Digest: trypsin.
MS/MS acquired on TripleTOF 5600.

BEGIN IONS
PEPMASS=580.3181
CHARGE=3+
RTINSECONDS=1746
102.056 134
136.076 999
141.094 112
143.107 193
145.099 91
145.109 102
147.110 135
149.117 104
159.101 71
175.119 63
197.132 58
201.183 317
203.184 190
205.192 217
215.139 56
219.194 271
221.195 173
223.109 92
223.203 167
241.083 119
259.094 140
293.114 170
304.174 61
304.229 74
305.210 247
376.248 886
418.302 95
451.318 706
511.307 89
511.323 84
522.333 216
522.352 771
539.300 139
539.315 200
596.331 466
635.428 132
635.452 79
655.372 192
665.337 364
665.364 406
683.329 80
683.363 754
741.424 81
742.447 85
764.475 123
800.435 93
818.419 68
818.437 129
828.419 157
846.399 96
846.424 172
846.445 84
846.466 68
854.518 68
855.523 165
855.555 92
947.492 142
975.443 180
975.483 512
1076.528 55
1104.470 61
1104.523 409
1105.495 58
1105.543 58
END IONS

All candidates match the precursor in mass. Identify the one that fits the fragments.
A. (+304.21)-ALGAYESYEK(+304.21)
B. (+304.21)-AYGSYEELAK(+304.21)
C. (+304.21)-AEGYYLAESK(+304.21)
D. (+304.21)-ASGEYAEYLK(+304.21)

Option B: (+304.21)-AYGSYEELAK(+304.21). Matched b and y ions per candidate: 2 for A, 11 for B, 2 for C and 2 for D.

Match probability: 99%
Marked peaks: imm(Y) = 136.076 | internal YE = 293.114 | tag ion = 305.210 | b1 = 376.248 | y1 = 451.318 | a2 = 511.323 | y2 = 522.352 | b2 = 539.315 | b3 = 596.331 | y3 = 635.428 | a4 = 655.372 | b4-H2O = 665.364 | b4 = 683.363 | y4 = 764.475 | b5-H2O = 828.419 | b5 = 846.424 | b6 = 975.483 | b7 = 1104.523